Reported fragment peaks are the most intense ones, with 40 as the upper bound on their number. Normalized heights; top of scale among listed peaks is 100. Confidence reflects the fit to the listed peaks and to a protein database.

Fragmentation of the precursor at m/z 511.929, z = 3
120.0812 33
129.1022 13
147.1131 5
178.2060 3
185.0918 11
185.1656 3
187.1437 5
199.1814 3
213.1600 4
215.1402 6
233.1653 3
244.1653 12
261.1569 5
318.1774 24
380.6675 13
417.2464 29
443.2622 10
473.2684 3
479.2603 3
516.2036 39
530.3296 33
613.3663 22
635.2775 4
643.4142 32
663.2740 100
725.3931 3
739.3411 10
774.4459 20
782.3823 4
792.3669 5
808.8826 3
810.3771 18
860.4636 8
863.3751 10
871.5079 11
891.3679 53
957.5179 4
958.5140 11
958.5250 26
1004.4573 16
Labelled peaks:
y1 +K 147.1131
y2 +N 261.1569
y3 +G 318.1774
y4 +V 417.2464
y5 +L 530.3296
y6 +L 643.4142
y8 +PM 871.5079
b4 516.2036
b5 +F 663.2740
b6 2+ +P 380.6675
b7 +M 891.3679
b8 +L 1004.4573
y1-H2O 129.1022
a5 635.2775
a7 863.3751
internal-LV-CO 185.1656
internal-LV 213.1600
Imm-F 120.0812
Peptide: DRDEFPMLLVGNK
Confidence in the match: near certain, 99%
PTMs: none
Formula: C67H108N18O21S
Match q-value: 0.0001

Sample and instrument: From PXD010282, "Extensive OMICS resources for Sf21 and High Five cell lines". Organisms in this study: Spodoptera frugiperda and Trichoplusia ni. Enzymatic digestion was performed using trypsin. Note that fragments of known charge are reported as if singly charged.